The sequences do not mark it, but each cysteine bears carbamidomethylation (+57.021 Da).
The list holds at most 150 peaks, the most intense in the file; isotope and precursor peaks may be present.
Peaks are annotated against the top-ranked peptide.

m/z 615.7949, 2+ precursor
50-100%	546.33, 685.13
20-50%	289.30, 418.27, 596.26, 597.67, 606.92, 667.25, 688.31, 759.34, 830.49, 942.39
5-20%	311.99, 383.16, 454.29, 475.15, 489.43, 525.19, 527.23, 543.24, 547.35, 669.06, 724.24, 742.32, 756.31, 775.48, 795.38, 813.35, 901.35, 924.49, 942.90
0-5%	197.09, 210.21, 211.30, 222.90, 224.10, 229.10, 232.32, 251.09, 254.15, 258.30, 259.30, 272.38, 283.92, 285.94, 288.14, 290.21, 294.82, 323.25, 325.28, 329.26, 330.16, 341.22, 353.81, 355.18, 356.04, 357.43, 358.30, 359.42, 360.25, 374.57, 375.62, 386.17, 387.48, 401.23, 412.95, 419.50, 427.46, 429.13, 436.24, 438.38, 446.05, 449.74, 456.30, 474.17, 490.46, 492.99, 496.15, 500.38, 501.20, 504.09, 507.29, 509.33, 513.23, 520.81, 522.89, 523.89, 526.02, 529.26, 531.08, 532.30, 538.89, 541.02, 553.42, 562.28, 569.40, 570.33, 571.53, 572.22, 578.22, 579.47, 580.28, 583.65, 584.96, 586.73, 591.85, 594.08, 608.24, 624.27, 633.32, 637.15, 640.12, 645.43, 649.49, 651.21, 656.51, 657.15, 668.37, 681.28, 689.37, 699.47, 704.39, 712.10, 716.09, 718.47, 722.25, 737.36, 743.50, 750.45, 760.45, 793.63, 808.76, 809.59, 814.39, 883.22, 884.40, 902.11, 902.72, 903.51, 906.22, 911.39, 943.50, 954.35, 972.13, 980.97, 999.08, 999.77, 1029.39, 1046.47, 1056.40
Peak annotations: 232.32 = y2, 289.30 = y3, 418.27 = y4, 489.43 = y5, 546.33 = y6, 688.31 = y8, 759.34 = y9, 830.49 = y10, 901.35 = y11, 543.24 = b8, 685.13 = b10, 742.32 = b11, 813.35 = b12, 942.39 = b13, 1056.40 = b15, 311.99 = b5-H2O, 383.16 = b6-H2O, 454.29 = b7-H2O, 525.19 = b8-H2O, 596.26 = b9-H2O, 667.25 = b10-H2O, 724.24 = b11-H2O, 795.38 = b12-H2O, 924.49 = b13-H2O, 606.92 = p-H2O²⁺, 490.46 = y5+i, 526.02 = b8-H2O+i, 547.35 = y6+i, 668.37 = b10-H2O+i, 689.37 = y8+i, 743.50 = b11+i, 760.45 = y9+i, 814.39 = b12+i
Ranked matches:
#1 GGSGAAAAAAGAEGGR [99%]
Chemical formula: C47H79N19O20; Error: +0.3 ppm; Share of listed intensity explained: 68%; Backbone bonds with an ion: 10 of 15; Source protein: Major ampullate spidroin 3B variant 1 (MaSp3B1, A0A8X6QY90); Residues: 200-215; Precursor neutral mass: 1229.575 Da; Residues the ladder does not order: G1-A5

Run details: This one is from Nephila pilipes. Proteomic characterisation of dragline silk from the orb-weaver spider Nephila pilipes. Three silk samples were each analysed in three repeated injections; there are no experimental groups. Experimental condition: material: dragline silk. The proteins were cleaved with trypsin. Instrument of acquisition: LTQ Orbitrap. Fragments were measured at unit resolution, so match them within 0.5 m/z.